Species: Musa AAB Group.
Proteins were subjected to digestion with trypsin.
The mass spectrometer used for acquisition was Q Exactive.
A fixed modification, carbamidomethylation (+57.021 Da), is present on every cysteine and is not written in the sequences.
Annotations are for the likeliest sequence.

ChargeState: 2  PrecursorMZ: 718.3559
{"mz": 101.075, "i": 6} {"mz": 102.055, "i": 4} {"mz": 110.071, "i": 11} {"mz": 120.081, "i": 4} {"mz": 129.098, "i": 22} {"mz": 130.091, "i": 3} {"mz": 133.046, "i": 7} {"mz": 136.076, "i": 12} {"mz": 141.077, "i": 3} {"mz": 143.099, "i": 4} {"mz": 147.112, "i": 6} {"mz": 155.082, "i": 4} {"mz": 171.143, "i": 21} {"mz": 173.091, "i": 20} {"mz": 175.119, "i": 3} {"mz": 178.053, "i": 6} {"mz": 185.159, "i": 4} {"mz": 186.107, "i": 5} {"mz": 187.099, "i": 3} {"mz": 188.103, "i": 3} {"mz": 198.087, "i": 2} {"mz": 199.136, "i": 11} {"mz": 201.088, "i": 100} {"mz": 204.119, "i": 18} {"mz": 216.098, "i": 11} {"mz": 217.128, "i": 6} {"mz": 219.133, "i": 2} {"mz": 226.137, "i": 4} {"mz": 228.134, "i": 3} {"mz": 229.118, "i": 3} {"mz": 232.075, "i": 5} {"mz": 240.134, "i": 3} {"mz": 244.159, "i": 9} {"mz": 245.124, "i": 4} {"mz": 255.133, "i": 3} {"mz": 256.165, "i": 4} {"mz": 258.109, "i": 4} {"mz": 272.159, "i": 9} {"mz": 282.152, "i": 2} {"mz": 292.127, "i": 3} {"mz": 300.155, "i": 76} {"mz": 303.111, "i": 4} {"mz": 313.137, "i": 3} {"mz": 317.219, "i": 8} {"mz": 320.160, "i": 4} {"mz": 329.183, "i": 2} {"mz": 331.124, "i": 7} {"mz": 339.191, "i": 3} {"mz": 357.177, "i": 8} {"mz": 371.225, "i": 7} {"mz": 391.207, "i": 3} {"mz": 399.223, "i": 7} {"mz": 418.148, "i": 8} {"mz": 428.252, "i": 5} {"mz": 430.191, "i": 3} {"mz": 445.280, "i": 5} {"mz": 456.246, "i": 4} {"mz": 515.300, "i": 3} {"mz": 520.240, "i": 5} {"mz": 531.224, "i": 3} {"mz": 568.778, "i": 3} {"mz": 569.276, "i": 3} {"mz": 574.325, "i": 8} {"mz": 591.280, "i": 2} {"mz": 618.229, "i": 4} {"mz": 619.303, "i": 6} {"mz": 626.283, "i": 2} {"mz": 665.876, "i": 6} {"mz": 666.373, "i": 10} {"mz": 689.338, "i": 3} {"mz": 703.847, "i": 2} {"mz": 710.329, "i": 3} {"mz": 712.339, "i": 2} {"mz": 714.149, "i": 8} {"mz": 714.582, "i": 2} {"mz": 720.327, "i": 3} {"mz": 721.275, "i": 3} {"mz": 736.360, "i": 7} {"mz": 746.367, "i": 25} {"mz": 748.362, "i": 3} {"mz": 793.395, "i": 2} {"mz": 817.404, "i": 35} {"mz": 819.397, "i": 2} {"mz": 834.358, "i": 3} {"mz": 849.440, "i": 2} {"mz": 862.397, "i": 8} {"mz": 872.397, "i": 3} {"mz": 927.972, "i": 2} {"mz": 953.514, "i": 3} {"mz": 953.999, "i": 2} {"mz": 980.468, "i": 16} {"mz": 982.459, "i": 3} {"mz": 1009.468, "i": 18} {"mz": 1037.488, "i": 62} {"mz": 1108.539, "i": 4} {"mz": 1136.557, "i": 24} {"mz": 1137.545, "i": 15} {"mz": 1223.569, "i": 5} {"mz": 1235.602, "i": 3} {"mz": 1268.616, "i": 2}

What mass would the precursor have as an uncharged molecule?
First m/z − 1.00728, then × 2: 1434.697 Da.

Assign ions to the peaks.
- y1, 147.112
- y3, 317.219
- y4, 445.280
- y5, 574.325
- y6, 689.338
- y7, 746.367
- y8, 817.404
- y9, 980.468
- y10, 1037.488
- y11, 1136.557
- y11^2, 568.778
- b2, 201.088
- b3, 300.155
- b4, 399.223
- b5, 456.246
- b6, 619.303
- b9, 862.397
- y4-NH3, 428.252
- a2, 173.091
- a3, 272.159
- int(EV), 229.118
- int(VVG), 256.165
- int(EQ), 258.109
- int(GYA), 292.127
- int(VGY), 320.160
- imm E, 102.055
- imm Y, 136.076
- y11^2 13C, 569.276

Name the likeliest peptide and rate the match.
* AEVVGYAGDEQLGK (99%)

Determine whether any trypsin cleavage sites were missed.
None were missed.